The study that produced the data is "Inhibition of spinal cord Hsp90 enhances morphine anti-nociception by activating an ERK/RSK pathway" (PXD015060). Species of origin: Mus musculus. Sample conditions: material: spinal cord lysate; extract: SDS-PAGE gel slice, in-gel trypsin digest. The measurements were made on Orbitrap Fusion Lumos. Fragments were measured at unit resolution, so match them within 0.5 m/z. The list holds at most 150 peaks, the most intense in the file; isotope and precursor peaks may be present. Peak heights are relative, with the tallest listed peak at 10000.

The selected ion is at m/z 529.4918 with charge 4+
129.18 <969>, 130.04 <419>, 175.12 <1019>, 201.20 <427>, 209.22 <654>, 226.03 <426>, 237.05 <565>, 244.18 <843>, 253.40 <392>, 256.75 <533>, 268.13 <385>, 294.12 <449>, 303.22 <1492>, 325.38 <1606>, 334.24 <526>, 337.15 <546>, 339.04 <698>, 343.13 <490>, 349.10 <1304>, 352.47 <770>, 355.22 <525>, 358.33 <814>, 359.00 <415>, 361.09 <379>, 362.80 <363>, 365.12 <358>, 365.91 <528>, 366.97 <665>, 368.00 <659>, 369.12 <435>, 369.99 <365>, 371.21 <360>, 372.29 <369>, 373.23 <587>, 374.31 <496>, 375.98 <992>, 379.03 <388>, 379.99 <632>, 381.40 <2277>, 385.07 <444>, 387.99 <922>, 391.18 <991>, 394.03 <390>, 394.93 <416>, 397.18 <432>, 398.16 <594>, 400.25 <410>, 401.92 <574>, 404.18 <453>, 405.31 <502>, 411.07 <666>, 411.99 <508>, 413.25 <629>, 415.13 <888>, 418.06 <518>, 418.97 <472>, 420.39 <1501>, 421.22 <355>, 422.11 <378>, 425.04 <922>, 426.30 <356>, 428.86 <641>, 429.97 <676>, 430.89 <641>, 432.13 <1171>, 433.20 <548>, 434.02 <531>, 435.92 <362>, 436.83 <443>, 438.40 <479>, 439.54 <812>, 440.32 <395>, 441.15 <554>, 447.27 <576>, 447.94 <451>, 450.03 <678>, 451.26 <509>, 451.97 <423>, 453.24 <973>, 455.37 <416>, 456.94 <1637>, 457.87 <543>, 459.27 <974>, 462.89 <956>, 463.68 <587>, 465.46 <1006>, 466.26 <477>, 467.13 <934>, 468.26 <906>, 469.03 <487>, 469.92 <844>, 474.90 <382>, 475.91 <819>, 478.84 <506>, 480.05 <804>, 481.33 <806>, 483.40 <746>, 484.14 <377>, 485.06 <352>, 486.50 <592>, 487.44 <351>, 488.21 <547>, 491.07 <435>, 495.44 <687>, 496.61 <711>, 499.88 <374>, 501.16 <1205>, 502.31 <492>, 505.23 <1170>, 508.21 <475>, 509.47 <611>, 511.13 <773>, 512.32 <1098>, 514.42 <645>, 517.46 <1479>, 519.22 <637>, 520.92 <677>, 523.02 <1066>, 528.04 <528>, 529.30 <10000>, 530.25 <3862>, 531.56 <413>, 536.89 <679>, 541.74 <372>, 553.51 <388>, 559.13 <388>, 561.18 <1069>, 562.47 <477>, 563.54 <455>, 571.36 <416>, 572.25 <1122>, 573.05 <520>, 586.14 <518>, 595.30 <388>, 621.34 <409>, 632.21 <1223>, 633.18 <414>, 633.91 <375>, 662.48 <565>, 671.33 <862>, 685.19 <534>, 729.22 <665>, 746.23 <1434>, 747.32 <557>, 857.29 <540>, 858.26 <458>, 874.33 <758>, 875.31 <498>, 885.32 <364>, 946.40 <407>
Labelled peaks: 175.12 (y1+ +R); 303.22 (y2+ +Q); 432.13 (y3+ +E); 561.18 (y4+ +E); 632.21 (y5+ +A); 746.23 (y6+ +N); 874.33 (y7+ +Q); 541.74 (y9++ +HA); 517.46 (b9++); 621.34 (b11++ +HA); 685.19 (b12++ +Q); 268.13 (b2-NH3+); 453.24 (b4-H2O+); 536.89 (b10-H3PO4++); 505.23 (precursor-H3PO4++++); 633.18 (y5+ isotope); 875.31 (y7+ isotope)
Plausible peptides:
1. KRSVS[Phospho]HGSNHAQNAEEQR: 65%
2. KRS[Phospho]VSHGSNHAQNAEEQR: 25%
3. KRSVSHGS[Phospho]NHAQNAEEQR: 10%
The fragments leave the site open.
From protein: Protein PRRC2C (Prrc2c, Q3TLH4)
Observed mass: 2113.938 Da